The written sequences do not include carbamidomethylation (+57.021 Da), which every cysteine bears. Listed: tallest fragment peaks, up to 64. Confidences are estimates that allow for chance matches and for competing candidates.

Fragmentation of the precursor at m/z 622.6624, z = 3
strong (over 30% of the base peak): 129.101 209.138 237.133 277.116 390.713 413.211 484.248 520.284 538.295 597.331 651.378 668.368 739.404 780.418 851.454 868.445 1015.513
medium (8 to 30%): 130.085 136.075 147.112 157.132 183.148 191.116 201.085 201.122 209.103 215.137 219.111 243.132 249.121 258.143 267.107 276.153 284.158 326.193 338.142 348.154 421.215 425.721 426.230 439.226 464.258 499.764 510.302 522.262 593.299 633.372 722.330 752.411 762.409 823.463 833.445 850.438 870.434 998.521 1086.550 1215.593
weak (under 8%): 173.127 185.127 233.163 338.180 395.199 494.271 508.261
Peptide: HVTTVLEAFEAALAHEK
Match probability: 0.99
PTMs: none
Precursor error: -1.6 ppm
Explained intensity: 91%
Precursor neutral mass: 1864.965 Da
Explained peaks: 739.404 = y7 | 851.454 = b8 | 538.295 = b5 | 780.418 = b7 | 868.445 = y8 | 651.378 = b6 | 668.368 = y6 | 413.211 = y3 | 484.248 = y4 | 237.133 = b2 | 597.331 = y5 | 1015.513 = y9 | 520.284 = b5-H2O | 209.138 = a2 | 129.101 = y1-H2O | 390.713 = b7++ | 277.116 = internal FE | 426.230 = b8++ | 243.132 = internal LE | 850.438 = y8-H2O | 1086.550 = y10 | 267.107 = internal HE | 191.116 = internal AF-CO | 833.445 = b8-H2O | 439.226 = b4 | 249.121 = internal FE-CO | 147.112 = y1 | 276.153 = y2 | 326.193 = b6++ | 219.111 = internal AF | 348.154 = internal EAF | 209.103 = internal AH | 258.143 = y2-H2O | 998.521 = b9 | 762.409 = b7-H2O | 130.085 = y1-NH3 | 421.215 = b4-H2O | 1215.593 = y11 | 338.142 = internal AHE | 510.302 = a5 | 201.122 = internal VT | 201.085 = internal EA | 425.721 = y8-H2O++ | 633.372 = b6-H2O | 215.137 = internal LE-CO | 157.132 = internal AL-CO | 823.463 = a8 | 499.764 = b9++ | 173.127 = internal VT-CO | 185.127 = internal AL | 395.199 = y3-H2O | 338.180 = b3 | 508.261 = y9++

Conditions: Conditions of this sample: organism: Homo sapiens; material: dental calculus (archaeological). The digesting enzyme was trypsin. The measurements used Q Exactive Plus as the mass spectrometer and HCD for fragmentation.